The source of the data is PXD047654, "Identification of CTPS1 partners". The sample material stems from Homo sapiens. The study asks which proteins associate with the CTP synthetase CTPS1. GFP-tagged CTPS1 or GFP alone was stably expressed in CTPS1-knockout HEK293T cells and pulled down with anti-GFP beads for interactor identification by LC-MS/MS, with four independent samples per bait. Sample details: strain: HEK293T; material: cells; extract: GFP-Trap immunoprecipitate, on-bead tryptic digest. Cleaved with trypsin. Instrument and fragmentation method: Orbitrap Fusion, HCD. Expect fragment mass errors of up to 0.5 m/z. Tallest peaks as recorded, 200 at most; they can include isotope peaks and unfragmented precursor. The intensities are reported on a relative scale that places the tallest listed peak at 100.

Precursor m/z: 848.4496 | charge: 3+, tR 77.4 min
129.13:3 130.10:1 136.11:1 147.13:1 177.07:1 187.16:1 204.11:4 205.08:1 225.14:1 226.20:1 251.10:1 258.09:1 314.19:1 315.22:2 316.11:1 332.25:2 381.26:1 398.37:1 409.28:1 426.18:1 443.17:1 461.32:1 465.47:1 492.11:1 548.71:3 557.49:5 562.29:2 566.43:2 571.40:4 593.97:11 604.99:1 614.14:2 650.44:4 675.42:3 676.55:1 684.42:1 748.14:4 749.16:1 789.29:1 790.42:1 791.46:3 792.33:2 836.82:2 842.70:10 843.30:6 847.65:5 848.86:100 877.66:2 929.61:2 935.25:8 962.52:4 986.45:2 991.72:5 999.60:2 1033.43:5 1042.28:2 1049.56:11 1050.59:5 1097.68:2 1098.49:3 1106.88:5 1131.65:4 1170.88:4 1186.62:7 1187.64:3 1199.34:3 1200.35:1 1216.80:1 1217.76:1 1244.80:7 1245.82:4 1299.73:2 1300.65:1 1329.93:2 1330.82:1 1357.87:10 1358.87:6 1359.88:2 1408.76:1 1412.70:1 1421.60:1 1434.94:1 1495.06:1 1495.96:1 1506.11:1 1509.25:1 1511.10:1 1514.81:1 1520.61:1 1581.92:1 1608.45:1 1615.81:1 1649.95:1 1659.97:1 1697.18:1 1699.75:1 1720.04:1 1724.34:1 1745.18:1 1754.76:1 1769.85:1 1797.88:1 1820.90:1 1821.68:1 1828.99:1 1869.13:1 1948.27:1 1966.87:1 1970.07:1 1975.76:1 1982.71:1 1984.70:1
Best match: SGTSTLRLLTTILHSDGDLTEQGK (prob. 99%)
Modified residues: none; Elemental formula: C107H183N31O40; Mass error: +1.2 ppm; Backbone bonds with an ion: 13 of 23; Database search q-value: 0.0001; Protein match: Sister chromatid cohesion protein PDS5 homolog B (PDS5B, Q9NTI5); Protein positions: 846-869; Organism: Homo sapiens; Measured neutral mass: 2542.327 Da
Peaks accounted for: 129.13: y1-H2O, 147.13: y1, 187.16: y2-NH3, 204.11: y2, 314.19: y3-H2O, 332.25: y3, 443.17: y4-H2O, 461.32: y4, 465.47: b9 2+, 562.29: y5, 593.97: y11 2+, 614.14: b12-H2O 2+, 650.44: y12 2+, 675.42: y6, 676.55: y6 isotope, 748.14: b14 2+, 790.42: y7, 791.46: b15 2+, 842.70: p-H2O 3+, 877.66: b17 2+, 929.61: b9, 935.25: b18 2+, 962.52: y9, 991.72: b19 2+, 1042.28: b20 2+, 1049.56: y10, 1050.59: y10 isotope, 1106.88: b21 2+, 1131.65: b11, 1170.88: b22 2+, 1186.62: y11, 1187.64: y11 isotope, 1199.34: b23 2+, 1216.80: a12, 1244.80: b12, 1245.82: b12 isotope, 1299.73: y12, 1300.65: y12 isotope, 1357.87: b13, 1358.87: b13 isotope, 1412.70: y13, 1495.06: b14, 1495.96: b14 isotope, 1581.92: b15, 1869.13: b18